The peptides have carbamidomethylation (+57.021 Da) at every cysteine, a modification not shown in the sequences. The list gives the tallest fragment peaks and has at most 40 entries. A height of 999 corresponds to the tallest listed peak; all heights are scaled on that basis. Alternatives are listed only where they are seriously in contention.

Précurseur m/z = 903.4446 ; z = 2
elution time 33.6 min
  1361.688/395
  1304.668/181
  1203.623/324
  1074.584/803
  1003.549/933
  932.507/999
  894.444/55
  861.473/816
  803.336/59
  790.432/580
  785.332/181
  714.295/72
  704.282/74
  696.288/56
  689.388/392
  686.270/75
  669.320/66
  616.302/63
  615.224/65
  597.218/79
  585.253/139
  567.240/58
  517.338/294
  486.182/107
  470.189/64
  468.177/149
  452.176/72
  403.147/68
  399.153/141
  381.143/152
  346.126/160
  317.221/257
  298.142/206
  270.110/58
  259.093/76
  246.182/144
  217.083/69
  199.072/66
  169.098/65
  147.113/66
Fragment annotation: 147.113 -> y1, 246.182 -> y2, 317.221 -> y3, 517.338 -> y5, 689.388 -> y7, 790.432 -> y8, 861.473 -> y9, 932.507 -> y10, 1003.549 -> y11, 1074.584 -> y12, 1203.623 -> y13, 1304.668 -> y14, 1361.688 -> y15, 803.336 -> b8, 169.098 -> b2-H2O, 298.142 -> b3-H2O, 585.253 -> b6-H2O, 714.295 -> b7-H2O, 785.332 -> b8-H2O, 894.444 -> prec-H2O++, 199.072 -> internal-SE-H2O, 217.083 -> internal-SE, 259.093 -> internal-EE, 346.126 -> internal-SEE, 403.147 -> internal-SEEG
ID: VSEEGTEAAAATGDSIAVK
P(correct): 0.99
Formula: C74H124N20O32
Calculated mass: 1804.8691 Da
Intensity explained: 85%
Bond coverage: 13 of 18
Protein match: Serpin B11 (SERPINB11, Q96P15)
Location: 339-357
Observed mass: 1804.875 Da
Order not shown by the fragments: V1-E4, G13-D14, S15-I16

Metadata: The sample was prepared from Homo sapiens. Peptides were fragmented with HCD.